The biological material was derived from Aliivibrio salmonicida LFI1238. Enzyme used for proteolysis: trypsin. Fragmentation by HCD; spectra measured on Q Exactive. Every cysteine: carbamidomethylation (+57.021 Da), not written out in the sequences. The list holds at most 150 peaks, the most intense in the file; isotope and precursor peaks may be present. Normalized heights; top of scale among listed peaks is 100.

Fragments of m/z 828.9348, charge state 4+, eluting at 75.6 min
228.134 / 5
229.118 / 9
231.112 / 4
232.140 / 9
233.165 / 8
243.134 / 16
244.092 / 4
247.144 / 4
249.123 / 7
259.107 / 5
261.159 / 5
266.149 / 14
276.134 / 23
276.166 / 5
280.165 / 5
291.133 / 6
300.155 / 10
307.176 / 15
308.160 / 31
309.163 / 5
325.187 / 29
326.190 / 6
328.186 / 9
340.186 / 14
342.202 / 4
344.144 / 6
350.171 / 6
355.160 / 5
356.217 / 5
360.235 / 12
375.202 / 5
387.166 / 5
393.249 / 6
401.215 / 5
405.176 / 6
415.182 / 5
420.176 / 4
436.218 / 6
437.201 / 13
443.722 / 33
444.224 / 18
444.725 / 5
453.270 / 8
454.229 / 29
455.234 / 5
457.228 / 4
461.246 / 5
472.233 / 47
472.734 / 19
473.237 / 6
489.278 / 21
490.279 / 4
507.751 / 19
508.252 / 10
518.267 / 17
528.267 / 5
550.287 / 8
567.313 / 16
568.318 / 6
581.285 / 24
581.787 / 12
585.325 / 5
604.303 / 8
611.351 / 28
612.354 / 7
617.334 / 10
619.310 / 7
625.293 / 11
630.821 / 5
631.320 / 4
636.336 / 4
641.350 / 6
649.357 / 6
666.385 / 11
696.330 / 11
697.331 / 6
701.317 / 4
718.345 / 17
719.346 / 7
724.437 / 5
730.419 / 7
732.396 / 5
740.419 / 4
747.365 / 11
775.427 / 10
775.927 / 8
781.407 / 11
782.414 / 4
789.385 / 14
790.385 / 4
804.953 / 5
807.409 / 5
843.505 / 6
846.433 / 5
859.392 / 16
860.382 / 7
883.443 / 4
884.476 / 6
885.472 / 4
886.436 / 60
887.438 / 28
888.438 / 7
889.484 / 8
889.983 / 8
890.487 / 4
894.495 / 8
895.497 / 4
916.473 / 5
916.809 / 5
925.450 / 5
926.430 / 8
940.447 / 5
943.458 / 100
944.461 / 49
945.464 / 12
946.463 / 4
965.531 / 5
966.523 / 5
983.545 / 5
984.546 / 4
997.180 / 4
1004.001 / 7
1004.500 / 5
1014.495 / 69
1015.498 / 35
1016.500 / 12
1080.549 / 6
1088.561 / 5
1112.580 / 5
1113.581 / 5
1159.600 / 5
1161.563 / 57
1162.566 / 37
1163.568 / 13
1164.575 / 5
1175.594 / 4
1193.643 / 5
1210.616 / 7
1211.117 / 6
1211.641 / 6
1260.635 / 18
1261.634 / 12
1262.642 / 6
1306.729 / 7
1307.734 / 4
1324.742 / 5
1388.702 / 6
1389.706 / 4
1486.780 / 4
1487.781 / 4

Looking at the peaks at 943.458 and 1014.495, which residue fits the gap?
Here the gap is 71.037, a match for alanine (A) with its residue mass of 71.037.

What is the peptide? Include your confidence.
* NPLELVDIADLLKDVEFQVFAGPANDEKGR	99%

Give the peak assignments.
- 228.13: int(QV)
- 229.12: int(DI)
- 232.14: y2
- 243.13: int(LE)
- 247.14: int(VF)
- 276.13: int(FQ)
- 300.16: int(DIA)
- 307.18: b3-H2O
- 308.16: b3-NH3
- 309.16: b3-NH3 isotope
- 325.19: b3
- 326.19: b3 isotope
- 328.19: int(LVD)
- 340.19: int(PLE)
- 342.20: int(ELV)
- 344.14: int(DVE)
- 356.22: int(LEL)
- 360.24: y3
- 375.20: int(FQV)
- 387.17: int(EFQ-H2O)
- 405.18: int(EFQ)
- 415.18: int(DIAD)
- 436.22: b4-H2O
- 437.20: b4-NH3
- 443.72: y8 2+
- 444.22: y8 2+ isotope
- 444.73: y8 2+ 2nd isotope
- 453.27: int(PLEL)
- 454.23: b4
- 455.23: b4 isotope
- 457.23: int(ELVD)
- 472.23: y9 2+
- 472.73: y9 2+ isotope
- 473.24: y9 2+ 2nd isotope
- 489.28: y4
- 490.28: y4 isotope
- 507.75: y10 2+
- 508.25: y10 2+ isotope
- 550.29: b5-NH3
- 567.31: b5
- 568.32: b5 isotope
- 581.29: y11 2+
- 581.79: y11 2+ isotope
- 604.30: y5
- 630.82: y12 2+
- 631.32: y12 2+ isotope
- 649.36: b6-NH3
- 666.39: b6
- 701.32: y6-NH3
- 718.35: y6
- 719.35: y6 isotope
- 775.43: b14 2+
- 775.93: b14 2+ isotope
- 781.41: b7
- 782.41: b7 isotope
- 789.39: y7
- 790.39: y7 isotope
- 886.44: y8
- 887.44: y8 isotope
- 888.44: y8 2nd isotope
- 889.48: b16 2+
- 889.98: b16 2+ isotope
- 890.49: b16 2+ 2nd isotope
- 894.50: b8
- 895.50: b8 isotope
- 925.45: y9-H2O
- 926.43: y9-NH3
- 943.46: y9
- 944.46: y9 isotope
- 945.46: y9 2nd isotope
- 946.46: y9 3rd isotope
- 965.53: b9
- 1004.00: y18 2+
- 1004.50: y18 2+ isotope
- 1014.50: y10
- 1015.50: y10 isotope
- 1016.50: y10 2nd isotope
- 1080.55: b10
- 1161.56: y11
- 1162.57: y11 isotope
- 1163.57: y11 2nd isotope
- 1164.58: y11 3rd isotope
- 1193.64: b11
- 1260.64: y12
- 1261.63: y12 isotope
- 1262.64: y12 2nd isotope
- 1306.73: b12
- 1307.73: b12 isotope
- 1388.70: y13
- 1389.71: y13 isotope

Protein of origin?
Aspartate--tRNA ligase (aspS, B6EGJ1), residues 288 to 317.

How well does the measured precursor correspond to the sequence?
Compared with the calculated m/z (828.9332), the error amounts to +1.9 ppm.

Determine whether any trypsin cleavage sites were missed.
Missed cleavages: 2; C-terminal to K13 and K28.